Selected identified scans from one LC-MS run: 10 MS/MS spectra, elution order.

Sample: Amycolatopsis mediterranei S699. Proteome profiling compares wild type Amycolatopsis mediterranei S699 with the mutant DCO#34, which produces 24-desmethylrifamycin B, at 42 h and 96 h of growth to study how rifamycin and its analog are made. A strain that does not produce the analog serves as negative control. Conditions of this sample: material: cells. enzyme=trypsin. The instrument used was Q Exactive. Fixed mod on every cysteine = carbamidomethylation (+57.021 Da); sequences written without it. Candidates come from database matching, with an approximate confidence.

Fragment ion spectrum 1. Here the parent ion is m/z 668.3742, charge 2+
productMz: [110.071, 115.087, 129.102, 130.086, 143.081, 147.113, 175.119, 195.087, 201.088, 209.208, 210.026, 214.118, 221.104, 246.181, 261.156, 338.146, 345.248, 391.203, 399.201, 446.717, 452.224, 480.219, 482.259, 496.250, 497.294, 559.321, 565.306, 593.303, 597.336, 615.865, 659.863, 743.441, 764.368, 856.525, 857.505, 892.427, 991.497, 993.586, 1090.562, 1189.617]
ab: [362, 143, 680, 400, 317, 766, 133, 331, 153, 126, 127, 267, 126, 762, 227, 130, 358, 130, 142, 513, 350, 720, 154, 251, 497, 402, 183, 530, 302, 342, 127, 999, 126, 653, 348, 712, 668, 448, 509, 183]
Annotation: {"147.113": "y1", "246.181": "y2", "345.248": "y3", "743.441": "y7", "856.525": "y8", "993.586": "y9", "497.294": "y9^2", "597.336": "y11^2", "143.081": "b2", "214.118": "b3", "480.219": "b5", "593.303": "b6", "764.368": "b8", "892.427": "b9", "446.717": "b9^2", "991.497": "b10", "496.250": "b10^2", "1090.562": "b11", "129.102": "y1-H2O", "130.086": "y1-NH3", "115.087": "a2", "452.224": "a5", "565.306": "a6", "659.863": "parent-NH3^2", "201.088": "int AE", "338.146": "int AEH", "399.201": "int GNQV", "110.071": "immonium H"}
Possible peptides:
1. AAAEHIGNQVVVK | 0.99
Theoretical neutral mass: 1334.7306 Da | Precursor mass error: +2.4 ppm | Matched intensity: 82% | Neutral mass: 1334.734 Da

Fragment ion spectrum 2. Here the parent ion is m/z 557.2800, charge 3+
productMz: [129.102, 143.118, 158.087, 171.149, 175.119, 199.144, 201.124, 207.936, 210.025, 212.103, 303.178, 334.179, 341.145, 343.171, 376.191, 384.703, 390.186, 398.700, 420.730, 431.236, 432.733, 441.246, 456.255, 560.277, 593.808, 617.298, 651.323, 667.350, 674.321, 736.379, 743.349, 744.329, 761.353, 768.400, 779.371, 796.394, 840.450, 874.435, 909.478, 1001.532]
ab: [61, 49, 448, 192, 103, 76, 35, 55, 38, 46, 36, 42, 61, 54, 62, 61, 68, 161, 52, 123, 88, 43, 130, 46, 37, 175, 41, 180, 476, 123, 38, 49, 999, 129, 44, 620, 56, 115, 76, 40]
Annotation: {"175.119": "y1", "303.178": "y2", "431.236": "y3", "560.277": "y4", "617.298": "y5", "674.321": "y6", "761.353": "y7", "874.435": "y8", "343.171": "b3", "456.255": "b4", "667.350": "b6", "334.179": "b6^2", "796.394": "b7", "398.700": "b7^2", "909.478": "b8", "743.349": "y7-H2O", "744.329": "y7-NH3", "779.371": "b7-NH3", "390.186": "b7-NH3^2", "768.400": "a7", "201.124": "int LS", "212.103": "int PN", "341.145": "int PNE"}
Possible peptides:
1. ADRLPNELSGGEQQR | 0.99
Theoretical neutral mass: 1668.8180 Da | Precursor mass error: +0.1 ppm | Matched intensity: 71% | Neutral mass: 1668.818 Da

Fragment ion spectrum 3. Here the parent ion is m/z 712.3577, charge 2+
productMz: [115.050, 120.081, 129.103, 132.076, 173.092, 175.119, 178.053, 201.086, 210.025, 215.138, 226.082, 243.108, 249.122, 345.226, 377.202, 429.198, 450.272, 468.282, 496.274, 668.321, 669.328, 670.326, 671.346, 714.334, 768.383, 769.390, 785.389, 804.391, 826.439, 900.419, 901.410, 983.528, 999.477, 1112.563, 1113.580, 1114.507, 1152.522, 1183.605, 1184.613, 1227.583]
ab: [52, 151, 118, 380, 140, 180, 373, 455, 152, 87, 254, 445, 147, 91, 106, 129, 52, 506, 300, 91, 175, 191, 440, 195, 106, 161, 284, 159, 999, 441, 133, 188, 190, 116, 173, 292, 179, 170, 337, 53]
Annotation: {"377.202": "y3", "668.321": "y5", "243.108": "b2", "129.103": "y1-H2O", "226.082": "b2-NH3"}
Possible peptides:
1. NQAETLVYQTEK | 0.90
Theoretical neutral mass: 1422.6991 Da | Precursor mass error: +1.2 ppm | Matched intensity: 11% | Neutral mass: 1422.701 Da

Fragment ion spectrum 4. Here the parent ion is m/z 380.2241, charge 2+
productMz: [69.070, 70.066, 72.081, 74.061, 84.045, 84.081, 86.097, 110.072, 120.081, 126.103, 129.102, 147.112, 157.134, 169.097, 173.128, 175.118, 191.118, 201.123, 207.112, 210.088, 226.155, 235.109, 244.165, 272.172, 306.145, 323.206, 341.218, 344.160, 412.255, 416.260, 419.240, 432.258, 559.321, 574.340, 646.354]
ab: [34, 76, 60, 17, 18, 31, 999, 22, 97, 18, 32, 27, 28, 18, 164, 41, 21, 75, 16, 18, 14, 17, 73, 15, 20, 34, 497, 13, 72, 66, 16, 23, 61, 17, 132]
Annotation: {"147.112": "y1", "244.165": "y2", "341.218": "y3", "412.255": "y4", "559.321": "y5", "646.354": "y6", "201.123": "b2", "129.102": "y1-H2O", "226.155": "y2-H2O", "323.206": "y3-H2O", "173.128": "a2", "169.097": "int AP", "207.112": "int SF-CO", "235.109": "int SF", "306.145": "int SFA", "70.066": "immonium P", "84.081": "immonium K-NH3", "86.097": "immonium L/I", "120.081": "immonium F"}
Possible peptides:
1. ISFAPPK | 0.99
Theoretical neutral mass: 758.4327 Da | Precursor mass error: +1.3 ppm | Matched intensity: 85% | Neutral mass: 758.434 Da

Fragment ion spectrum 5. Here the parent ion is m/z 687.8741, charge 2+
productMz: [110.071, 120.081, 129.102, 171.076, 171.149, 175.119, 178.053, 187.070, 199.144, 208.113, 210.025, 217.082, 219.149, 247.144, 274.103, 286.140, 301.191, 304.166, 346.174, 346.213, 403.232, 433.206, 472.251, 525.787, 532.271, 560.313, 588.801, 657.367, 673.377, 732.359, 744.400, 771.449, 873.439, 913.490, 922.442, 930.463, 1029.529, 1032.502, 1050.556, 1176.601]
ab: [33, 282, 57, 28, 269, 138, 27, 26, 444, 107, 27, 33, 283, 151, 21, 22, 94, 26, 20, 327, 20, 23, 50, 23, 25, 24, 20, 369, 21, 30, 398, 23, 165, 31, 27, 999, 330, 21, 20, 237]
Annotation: {"175.119": "y1", "560.313": "y5", "657.367": "y6", "744.400": "y7", "873.439": "y8", "930.463": "y9", "1029.529": "y10", "1176.601": "y11", "588.801": "y11^2", "199.144": "b2", "346.213": "b3", "171.149": "a2", "187.070": "int GE", "217.082": "int ES", "219.149": "int VF-CO", "247.144": "int VF", "274.103": "int GES", "286.140": "int VGE", "304.166": "int FVG", "403.232": "int VFVG", "433.206": "int FVGE", "120.081": "immonium F"}
Possible peptides:
1. VVFVGESPSAQVR | 0.99
Theoretical neutral mass: 1373.7303 Da | Precursor mass error: +2.4 ppm | Matched intensity: 87% | Neutral mass: 1373.734 Da

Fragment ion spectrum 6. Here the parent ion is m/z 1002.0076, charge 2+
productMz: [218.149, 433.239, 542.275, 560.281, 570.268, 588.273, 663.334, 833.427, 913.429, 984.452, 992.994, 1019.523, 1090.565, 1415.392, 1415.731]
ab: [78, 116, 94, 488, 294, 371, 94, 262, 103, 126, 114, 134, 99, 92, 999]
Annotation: {"218.149": "y2", "433.239": "y4", "663.334": "y6", "833.427": "y8", "1019.523": "y10", "1090.565": "y11", "1415.731": "y14", "588.273": "b5", "913.429": "b8", "984.452": "b9", "570.268": "b5-H2O", "560.281": "a5", "992.994": "parent-H2O^2"}
Possible peptides:
1. VTYSHPEVASVGLTESQAK | 0.90
Theoretical neutral mass: 2002.0007 Da | Precursor mass error: -0.0 ppm | Matched intensity: 95% | Neutral mass: 2002.001 Da

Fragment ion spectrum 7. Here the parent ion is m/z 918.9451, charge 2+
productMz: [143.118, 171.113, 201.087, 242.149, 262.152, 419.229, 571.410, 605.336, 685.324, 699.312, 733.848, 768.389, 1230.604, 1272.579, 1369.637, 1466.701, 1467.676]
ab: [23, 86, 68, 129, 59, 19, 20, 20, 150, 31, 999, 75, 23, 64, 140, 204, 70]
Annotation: {"262.152": "y2", "605.336": "y5", "768.389": "y6", "1272.579": "y12", "1369.637": "y13", "685.324": "y13^2", "1466.701": "y14", "733.848": "y14^2", "171.113": "b2", "242.149": "b3", "143.118": "a2", "201.087": "int AE"}
Possible peptides:
1. GLAEPPGGGAFDYLTESR | 0.90
Theoretical neutral mass: 1835.8690 Da | Precursor mass error: +3.6 ppm | Matched intensity: 92% | Neutral mass: 1835.876 Da

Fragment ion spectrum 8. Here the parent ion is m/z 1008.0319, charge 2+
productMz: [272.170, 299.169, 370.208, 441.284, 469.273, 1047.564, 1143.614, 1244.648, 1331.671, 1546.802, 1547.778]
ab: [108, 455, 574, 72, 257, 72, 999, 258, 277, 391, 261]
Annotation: {"272.170": "y2", "1143.614": "y11", "1244.648": "y12", "1331.671": "y13", "1546.802": "y15", "299.169": "b3", "370.208": "b4", "469.273": "b5"}
Possible peptides:
1. AVQAVSQSTPPTFTSAGLPR | 0.90
Theoretical neutral mass: 2014.0484 Da | Precursor mass error: +0.4 ppm | Matched intensity: 89% | Neutral mass: 2014.049 Da

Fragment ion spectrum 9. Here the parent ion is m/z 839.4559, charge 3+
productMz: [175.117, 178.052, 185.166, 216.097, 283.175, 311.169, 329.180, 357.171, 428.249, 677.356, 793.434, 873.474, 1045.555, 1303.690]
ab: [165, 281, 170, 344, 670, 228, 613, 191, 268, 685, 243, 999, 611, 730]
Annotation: {"175.117": "y1", "677.356": "y5", "873.474": "y7", "1303.690": "y11", "793.434": "y14^2", "216.097": "b2", "329.180": "b3", "428.249": "b4", "311.169": "b3-H2O", "283.175": "int PGK", "357.171": "int VQE"}
Possible peptides:
1. NTLVVQEFPGKPAYVPVPYLER | 0.90
Theoretical neutral mass: 2515.3475 Da | Precursor mass error: -0.6 ppm | Matched intensity: 83% | Neutral mass: 2515.346 Da

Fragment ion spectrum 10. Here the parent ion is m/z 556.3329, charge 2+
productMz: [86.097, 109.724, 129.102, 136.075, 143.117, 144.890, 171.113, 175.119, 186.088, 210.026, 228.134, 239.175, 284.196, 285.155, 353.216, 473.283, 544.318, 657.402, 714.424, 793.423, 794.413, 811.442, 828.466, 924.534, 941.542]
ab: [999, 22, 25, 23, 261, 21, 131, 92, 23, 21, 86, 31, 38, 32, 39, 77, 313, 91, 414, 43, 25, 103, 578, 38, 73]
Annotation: {"175.119": "y1", "473.283": "y4", "544.318": "y5", "657.402": "y6", "714.424": "y7", "828.466": "y8", "941.542": "y9", "171.113": "b2", "284.196": "b3", "811.442": "y8-NH3", "143.117": "a2", "186.088": "int AN", "228.134": "int IN", "285.155": "int ING", "86.097": "immonium L/I"}
Possible peptides:
1. GLINGLANALR | 0.99
Theoretical neutral mass: 1110.6509 Da | Precursor mass error: +0.3 ppm | Matched intensity: 92% | Neutral mass: 1110.651 Da